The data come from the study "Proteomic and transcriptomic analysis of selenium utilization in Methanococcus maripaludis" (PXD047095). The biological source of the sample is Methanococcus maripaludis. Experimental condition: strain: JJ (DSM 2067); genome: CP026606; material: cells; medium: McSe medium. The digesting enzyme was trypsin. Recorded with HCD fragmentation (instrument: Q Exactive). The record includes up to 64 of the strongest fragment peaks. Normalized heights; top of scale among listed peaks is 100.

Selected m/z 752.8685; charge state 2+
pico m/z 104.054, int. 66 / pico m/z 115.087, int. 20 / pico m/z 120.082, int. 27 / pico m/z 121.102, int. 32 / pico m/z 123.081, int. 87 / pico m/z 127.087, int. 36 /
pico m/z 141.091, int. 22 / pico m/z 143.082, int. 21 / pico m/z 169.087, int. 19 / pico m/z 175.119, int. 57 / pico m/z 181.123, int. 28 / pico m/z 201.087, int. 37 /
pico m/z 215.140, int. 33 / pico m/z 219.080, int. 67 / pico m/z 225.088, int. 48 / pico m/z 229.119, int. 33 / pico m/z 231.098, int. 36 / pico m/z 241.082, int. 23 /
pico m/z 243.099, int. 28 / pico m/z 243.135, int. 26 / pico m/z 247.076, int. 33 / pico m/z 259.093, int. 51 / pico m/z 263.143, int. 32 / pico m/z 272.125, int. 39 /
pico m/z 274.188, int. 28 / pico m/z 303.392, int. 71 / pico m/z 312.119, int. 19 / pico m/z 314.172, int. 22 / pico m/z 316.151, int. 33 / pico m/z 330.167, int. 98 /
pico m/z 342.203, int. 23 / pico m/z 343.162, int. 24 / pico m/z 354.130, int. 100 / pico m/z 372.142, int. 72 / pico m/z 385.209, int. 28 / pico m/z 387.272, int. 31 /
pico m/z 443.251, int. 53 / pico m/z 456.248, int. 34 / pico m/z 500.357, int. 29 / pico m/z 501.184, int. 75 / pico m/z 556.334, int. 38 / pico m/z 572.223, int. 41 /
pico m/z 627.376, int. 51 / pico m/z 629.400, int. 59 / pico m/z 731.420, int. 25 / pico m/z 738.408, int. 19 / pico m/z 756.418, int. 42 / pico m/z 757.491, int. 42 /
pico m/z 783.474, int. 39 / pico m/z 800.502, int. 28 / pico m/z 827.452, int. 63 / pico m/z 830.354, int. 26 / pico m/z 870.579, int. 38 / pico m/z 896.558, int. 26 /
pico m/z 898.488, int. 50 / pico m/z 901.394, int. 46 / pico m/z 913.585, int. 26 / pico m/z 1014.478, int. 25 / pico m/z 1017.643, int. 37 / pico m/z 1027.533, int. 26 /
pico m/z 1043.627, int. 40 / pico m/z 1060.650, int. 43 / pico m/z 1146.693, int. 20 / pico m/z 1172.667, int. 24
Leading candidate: AATEEAAE[Carbamidomethyl]ALIDML
Certainty: 10%
Not ruled out: AATE[Carbamidomethyl]EAAEALIDML (10%); AATEE[Carbamidomethyl]AAEALIDML (10%); anything else (70%)
Neutral mass: 1503.722 Da
What each peak is for the leading candidate: imm(M) = 104.054 | b9 = 901.394 | y2 = 263.143 | b8 = 830.354 | b10 = 1014.478 | b2 = 143.082 | a2 = 115.087